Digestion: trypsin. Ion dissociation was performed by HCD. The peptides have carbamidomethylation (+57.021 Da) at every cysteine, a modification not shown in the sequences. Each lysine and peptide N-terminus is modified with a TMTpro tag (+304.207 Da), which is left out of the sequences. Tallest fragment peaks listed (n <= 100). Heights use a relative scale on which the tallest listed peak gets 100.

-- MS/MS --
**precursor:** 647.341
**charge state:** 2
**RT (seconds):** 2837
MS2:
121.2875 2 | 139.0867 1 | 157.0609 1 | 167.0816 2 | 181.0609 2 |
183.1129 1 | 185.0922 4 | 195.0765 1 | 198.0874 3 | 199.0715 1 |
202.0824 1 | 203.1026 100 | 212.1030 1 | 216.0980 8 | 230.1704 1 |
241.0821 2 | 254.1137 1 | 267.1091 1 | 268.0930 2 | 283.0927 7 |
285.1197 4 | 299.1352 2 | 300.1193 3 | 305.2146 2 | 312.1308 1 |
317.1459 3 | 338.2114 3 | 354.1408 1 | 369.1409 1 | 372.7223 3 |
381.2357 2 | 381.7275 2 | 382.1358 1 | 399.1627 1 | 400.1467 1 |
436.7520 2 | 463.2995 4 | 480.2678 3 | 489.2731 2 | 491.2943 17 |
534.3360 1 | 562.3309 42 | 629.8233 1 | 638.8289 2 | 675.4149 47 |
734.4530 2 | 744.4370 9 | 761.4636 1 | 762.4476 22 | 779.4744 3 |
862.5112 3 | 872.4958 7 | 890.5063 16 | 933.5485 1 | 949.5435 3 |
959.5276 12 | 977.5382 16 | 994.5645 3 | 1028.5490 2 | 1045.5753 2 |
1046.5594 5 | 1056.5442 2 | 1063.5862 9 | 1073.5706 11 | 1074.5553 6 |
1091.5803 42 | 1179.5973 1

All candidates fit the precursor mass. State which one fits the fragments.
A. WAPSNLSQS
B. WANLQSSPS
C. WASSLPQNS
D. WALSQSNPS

D.

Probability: 0.99
Ion assignments: 185.0922 (y2-H2O+), 198.0874 (int(SQ-H2O)), 202.0824 (int(SN)), 203.1026 (y2+), 212.1030 (int(NP)), 216.0980 (int(SQ)), 299.1352 (y3-H2O+), 300.1193 (y3-NH3+), 305.2146 (cleaved tag), 317.1459 (y3+), 463.2995 (a1+), 491.2943 (b1+), 534.3360 (a2+), 562.3309 (b2+), 638.8289 (precursor-NH3++), 675.4149 (b3+), 734.4530 (a4+), 744.4370 (b4-H2O+), 762.4476 (b4+), 862.5112 (a5+), 872.4958 (b5-H2O+), 890.5063 (b5+), 949.5435 (a6+), 959.5276 (b6-H2O+), 977.5382 (b6+), 1063.5862 (a7+), 1073.5706 (b7-H2O+), 1074.5553 (b7-NH3+), 1091.5803 (b7+)